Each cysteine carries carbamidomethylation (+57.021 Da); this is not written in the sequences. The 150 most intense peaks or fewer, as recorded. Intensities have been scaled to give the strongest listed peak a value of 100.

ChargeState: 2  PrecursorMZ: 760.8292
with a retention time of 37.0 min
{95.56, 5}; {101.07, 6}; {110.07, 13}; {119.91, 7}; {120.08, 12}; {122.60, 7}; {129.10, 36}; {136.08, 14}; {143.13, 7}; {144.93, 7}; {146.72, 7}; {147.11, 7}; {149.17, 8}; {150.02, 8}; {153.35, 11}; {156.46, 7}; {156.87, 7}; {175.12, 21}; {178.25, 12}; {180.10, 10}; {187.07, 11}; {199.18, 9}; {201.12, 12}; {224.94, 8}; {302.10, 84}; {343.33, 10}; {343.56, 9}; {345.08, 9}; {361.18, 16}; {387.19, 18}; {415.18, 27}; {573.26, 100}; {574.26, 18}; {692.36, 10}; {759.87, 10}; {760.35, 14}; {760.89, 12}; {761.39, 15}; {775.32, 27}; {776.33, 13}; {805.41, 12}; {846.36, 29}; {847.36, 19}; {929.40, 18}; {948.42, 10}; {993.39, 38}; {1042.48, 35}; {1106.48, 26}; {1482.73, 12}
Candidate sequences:
1. DADILM[+15.9949]ASDPDADR (99%)
Modifications: oxidation on M6
Elemental formula: C60H97N17O27S
Monoisotopic mass: 1519.6461 Da
Matched intensity: 59%
Bonds covered: 9 of 13
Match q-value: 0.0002
Observed mass: 1519.644 Da
Cleavage: one end was not made by the enzyme
Residues whose order the peaks leave open: D1-A2, S8-D9, P10-D11, A12-D13
Peak identities: 175.12 y1, 187.07 b2, 302.10 b3, 361.18 y3, 387.19 a4, 415.18 b4, 573.26 y5, 574.26 y5 isotope, 775.32 y7, 776.33 y7 isotope, 846.36 y8, 847.36 y8 isotope, 929.40 y9-CH4SO, 993.39 y9, 1042.48 y10-CH4SO, 1106.48 y10

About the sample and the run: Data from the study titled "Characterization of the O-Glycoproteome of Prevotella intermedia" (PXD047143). Source organism: Prevotella intermedia ATCC 25611 = DSM 20706. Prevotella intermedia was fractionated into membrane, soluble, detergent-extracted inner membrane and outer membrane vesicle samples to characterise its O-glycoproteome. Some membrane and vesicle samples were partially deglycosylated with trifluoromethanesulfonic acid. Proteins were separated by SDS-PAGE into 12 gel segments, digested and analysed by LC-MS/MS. The sample: strain: ATCC 25611. The protease used was trypsin. Spectra were acquired on Orbitrap Fusion Lumos.